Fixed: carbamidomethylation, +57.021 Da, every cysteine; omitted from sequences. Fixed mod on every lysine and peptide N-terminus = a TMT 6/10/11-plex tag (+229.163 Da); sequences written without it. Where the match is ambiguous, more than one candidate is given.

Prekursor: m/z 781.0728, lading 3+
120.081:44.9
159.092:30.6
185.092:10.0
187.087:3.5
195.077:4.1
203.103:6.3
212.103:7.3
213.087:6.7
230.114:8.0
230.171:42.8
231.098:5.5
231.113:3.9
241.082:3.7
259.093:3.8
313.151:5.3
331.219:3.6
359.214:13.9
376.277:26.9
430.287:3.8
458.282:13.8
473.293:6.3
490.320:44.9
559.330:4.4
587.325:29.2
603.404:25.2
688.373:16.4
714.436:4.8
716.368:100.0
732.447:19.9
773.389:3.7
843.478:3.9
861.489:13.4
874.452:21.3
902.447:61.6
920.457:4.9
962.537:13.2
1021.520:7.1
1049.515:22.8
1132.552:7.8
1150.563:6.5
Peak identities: 376.277 is y1, 490.320 is y2, 603.404 is y3, 732.447 is y4, 861.489 is y5, 962.537 is y6, 359.214 is b1, 458.282 is b2, 587.325 is b3, 716.368 is b4, 902.447 is b5, 1049.515 is b6, 1150.563 is b7, 473.293 is y2-NH3, 714.436 is y4-H2O, 843.478 is y5-H2O, 1132.552 is b7-H2O, 331.219 is a1, 430.287 is a2, 559.330 is a3, 688.373 is a4, 874.452 is a5, 1021.520 is a6, 185.092 is int(TT-H2O), 203.103 is int(TT), 212.103 is int(TQ-H2O), 213.087 is int(TE-H2O), 230.114 is int(TQ), 231.098 is int(TE), 241.082 is int(EE-H2O), 259.093 is int(EE), 120.081 is immonium F, 159.092 is immonium W, 230.171 is tag ion
Candidate: EVEEWFTTQTEELNK (confidence 0.99)
Elemental formula: C99[13C]8H163N21[15N]2O35 | Calculated monoisotopic mass: 2340.1891 Da | Share of listed intensity explained: 96% | Backbone bonds with an ion: 13 of 14 | Precursor neutral mass: 2340.197 Da | Stretches of unproven order: T8-Q9

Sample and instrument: The sample derives from Mus musculus. Recorded for this sample: material: spinal cord, Triton X-100 insoluble fraction; extract: 0.5% Triton X-100 insoluble fraction. Protease: trypsin. Recorded on Orbitrap Fusion Lumos.